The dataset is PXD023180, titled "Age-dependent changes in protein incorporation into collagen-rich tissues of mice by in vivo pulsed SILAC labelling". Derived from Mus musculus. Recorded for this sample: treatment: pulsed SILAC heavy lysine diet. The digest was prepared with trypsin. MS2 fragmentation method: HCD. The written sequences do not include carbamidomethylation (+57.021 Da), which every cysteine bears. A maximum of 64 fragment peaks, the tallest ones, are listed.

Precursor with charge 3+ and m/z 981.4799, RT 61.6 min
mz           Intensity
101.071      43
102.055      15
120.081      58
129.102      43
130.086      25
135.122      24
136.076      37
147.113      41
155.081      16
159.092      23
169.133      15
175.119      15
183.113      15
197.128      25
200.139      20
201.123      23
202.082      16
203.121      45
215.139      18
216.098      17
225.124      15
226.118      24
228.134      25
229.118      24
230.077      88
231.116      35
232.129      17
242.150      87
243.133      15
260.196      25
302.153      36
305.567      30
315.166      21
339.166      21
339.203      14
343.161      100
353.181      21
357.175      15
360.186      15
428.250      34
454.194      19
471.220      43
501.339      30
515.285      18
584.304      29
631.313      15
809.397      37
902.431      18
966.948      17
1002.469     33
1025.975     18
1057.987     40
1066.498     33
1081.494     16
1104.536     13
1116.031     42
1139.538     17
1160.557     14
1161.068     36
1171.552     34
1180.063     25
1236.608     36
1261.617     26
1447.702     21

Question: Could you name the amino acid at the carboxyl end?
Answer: K, that is, lysine.

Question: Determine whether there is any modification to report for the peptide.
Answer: None to report.

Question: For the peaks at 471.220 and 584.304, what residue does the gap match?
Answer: The interval measures 113.084 and matches leucine or isoleucine (L/I), residue mass 113.084.

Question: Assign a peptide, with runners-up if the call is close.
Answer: NDLQLQVQAEADGLADAEERCDQLIK
Est. probability: 99%

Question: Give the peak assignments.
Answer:
101.071 immonium Q
102.055 immonium E
129.102 y_1-H2O
130.086 y_1-NH3
147.113 y_1
200.139 internal QV-CO
201.123 internal DL-CO
202.082 a_2
228.134 internal QV
229.118 internal DL
230.077 b_2
242.150 internal LQ
260.196 y_2
315.166 a_3
343.161 b_3
357.175 internal DLQ
454.194 b_4-NH3
471.220 b_4
501.339 y_4
584.304 b_5
631.313 y_10²⁺
809.397 y_14²⁺
902.431 y_16²⁺
966.948 y_17²⁺
1002.469 y_18²⁺
1057.987 y_19-NH3²⁺
1066.498 y_19²⁺
1116.031 y_20²⁺
1171.552 y_21-NH3²⁺
1180.063 y_21²⁺
1236.608 y_22²⁺
1261.617 y_10